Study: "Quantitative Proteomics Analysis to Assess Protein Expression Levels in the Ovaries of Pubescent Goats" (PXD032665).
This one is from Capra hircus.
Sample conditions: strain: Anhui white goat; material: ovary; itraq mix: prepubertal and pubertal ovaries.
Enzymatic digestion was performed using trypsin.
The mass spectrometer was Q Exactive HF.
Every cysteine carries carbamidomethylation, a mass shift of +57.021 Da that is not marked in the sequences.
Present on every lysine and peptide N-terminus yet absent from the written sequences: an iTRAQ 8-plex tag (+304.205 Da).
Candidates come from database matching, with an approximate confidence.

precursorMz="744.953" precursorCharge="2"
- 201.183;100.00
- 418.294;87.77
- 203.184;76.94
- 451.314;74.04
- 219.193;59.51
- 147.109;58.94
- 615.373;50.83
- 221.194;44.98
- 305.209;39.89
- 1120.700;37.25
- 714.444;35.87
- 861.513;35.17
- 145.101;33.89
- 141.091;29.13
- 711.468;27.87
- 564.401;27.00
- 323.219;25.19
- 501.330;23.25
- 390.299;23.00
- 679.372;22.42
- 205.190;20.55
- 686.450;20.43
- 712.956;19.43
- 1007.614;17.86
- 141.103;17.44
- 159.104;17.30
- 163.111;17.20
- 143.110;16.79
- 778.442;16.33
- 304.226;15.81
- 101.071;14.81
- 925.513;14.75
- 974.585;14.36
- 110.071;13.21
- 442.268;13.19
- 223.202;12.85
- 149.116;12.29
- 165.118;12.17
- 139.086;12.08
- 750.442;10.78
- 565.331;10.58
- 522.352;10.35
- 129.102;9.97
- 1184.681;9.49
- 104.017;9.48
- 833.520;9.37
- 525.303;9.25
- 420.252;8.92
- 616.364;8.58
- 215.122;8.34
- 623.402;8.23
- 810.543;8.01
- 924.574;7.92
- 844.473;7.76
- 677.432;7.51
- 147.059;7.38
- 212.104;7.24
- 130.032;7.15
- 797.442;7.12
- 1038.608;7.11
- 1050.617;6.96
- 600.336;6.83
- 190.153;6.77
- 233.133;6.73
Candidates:
* LM[Oxidation]NVFLK 99%
Modifications: oxidation on M2
Formula: C55[13C]14H117N15[15N]2O16S
Fragment matches:
intact tag 305.209
a1 390.299
b1 418.294
y1 451.314
b2-CH4SO 501.330
y2 564.401
b2 565.331
b3-CH4SO 615.373
b3 679.372
y3 711.468
precursor-CH4SO++ 712.956
b4-CH4SO 714.444
a4 750.442
b4 778.442
y4 810.543
b5-CH4SO 861.513
y5 924.574
b5 925.513
y6-CH4SO 1007.614
b6 1038.608